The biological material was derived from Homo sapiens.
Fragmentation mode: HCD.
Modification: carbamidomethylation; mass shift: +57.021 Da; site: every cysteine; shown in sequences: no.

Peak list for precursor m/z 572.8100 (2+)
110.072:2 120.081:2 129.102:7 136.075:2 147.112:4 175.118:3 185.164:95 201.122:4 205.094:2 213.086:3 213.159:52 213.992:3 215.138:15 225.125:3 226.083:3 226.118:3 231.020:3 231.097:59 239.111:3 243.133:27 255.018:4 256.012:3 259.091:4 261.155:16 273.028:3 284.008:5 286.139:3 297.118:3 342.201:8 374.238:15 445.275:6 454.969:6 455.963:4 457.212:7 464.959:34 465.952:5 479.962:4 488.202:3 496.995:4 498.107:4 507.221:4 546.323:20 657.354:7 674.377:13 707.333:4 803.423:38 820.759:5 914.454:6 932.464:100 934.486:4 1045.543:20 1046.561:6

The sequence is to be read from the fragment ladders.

Precursor record: m/z 572.8100 | charge 2+ | neutral mass 1143.605 Da.

y ions read from the C-terminal end; the starting point is water plus a proton (19.018):
y1 147.112: +128.094 = K
y2 261.155: +114.043 = N
y3 374.238: +113.083 = L/I
y4 445.275: +71.037 = A
y5 546.323: +101.048 = T
y6 674.377: +128.054 = Q
y7 803.423: +129.046 = E
y8 932.464: +129.041 = E
y9 1045.543: +113.079 = L/I
Intact peptide (MH+) less the final y ion: 99.07 = V

Beginning at a proton (1.007), read the b ions from the N-terminus:
b2 213.159: +212.152 = perhaps L/I + V (order unknown)
b3 342.201: +129.042 = E

Match: VLEEQTALNK, calculated mass 1143.614 Da. The masses do not tell L from I, so that choice is not read from the ladders.

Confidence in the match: 99%
Annotated peaks:
ion	m/z
y1+	147.112
y2+	261.155
y3+	374.238
y4+	445.275
y5+	546.323
y6+	674.377
y7+	803.423
y8+	932.464
y9+	1045.543
b2+	213.159
b3+	342.201
y1-H2O+	129.102
y6-NH3+	657.354
y8-H2O+	914.454
a2+	185.164
internal LE-CO	215.138
internal EE-CO	231.097
internal LE	243.133
internal EE	259.091